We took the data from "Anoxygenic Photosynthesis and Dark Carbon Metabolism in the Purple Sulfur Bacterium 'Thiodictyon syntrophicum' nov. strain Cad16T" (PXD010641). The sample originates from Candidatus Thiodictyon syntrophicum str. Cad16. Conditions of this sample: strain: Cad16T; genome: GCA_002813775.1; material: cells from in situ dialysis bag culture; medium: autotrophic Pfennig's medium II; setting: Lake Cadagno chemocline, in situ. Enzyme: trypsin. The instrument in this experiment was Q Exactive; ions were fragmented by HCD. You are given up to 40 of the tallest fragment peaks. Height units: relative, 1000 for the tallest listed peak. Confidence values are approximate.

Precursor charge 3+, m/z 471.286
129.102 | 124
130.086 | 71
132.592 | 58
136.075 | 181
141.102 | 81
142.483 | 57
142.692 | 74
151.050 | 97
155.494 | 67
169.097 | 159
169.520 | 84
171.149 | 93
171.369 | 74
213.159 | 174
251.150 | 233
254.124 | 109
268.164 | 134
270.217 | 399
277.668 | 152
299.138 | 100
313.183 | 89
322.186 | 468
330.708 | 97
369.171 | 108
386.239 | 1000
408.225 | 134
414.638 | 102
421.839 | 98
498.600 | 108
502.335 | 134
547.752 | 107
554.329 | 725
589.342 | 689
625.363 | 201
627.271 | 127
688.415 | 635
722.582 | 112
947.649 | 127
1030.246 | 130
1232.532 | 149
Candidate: LHAPVAVVAPAPAAK (99%)
Modified residues: none
Molecular formula: C66H110N18O16
Calculated mass: 1410.8347 Da
Cleavages seen: 7 of 14
Order not fixed by the main ion series: L1-H2, P4-A6, P10-A11, P12-K15
Fragment assignments: y1-H2O = 129.102; y1-NH3 = 130.086; int AP-CO = 141.102; int AP = 169.097; b2 = 251.150; int APV = 268.164; y6++ = 277.668; y7++ = 313.183; b3 = 322.186; y4 = 386.239; int PAPAA = 408.225; y6 = 554.329; b6 = 589.342; y7 = 625.363; b7 = 688.415